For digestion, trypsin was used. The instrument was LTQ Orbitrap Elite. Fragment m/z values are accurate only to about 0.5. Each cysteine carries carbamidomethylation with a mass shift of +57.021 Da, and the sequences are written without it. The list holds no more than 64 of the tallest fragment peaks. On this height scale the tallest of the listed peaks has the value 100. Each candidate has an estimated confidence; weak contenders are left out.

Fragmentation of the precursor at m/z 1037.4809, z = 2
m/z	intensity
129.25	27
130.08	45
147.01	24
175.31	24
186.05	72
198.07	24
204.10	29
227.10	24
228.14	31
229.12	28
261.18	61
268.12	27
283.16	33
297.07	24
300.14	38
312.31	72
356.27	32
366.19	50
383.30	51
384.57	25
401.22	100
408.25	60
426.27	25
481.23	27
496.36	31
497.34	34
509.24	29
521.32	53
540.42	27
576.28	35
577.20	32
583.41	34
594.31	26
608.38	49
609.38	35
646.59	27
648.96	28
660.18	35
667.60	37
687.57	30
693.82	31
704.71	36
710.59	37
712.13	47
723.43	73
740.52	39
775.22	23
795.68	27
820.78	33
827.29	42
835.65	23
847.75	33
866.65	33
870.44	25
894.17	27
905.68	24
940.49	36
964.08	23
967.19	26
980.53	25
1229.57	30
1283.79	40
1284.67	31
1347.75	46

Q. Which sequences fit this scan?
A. ANNTLNVTDNM[Oxidation]FDSLFNK [very high, 99%]

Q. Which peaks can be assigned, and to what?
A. 147.01 [y1], 186.05 [b2], 261.18 [y2], 283.16 [b3-NH3], 300.14 [b3], 401.22 [b4], 408.25 [y3], 496.36 [b5-H2O], 521.32 [y4], 608.38 [y5], 723.43 [y6], 870.44 [y7], 1347.75 [y11]

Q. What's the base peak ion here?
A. The peak at m/z 401.22 belongs to b4, i.e. the first 4 residues (ANNT), charge 1+.

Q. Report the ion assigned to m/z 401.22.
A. m/z: 401.22 | Ion: b4 | Description: the first 4 residues (ANNT), charge 1+

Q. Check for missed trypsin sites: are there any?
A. The peptide contains none.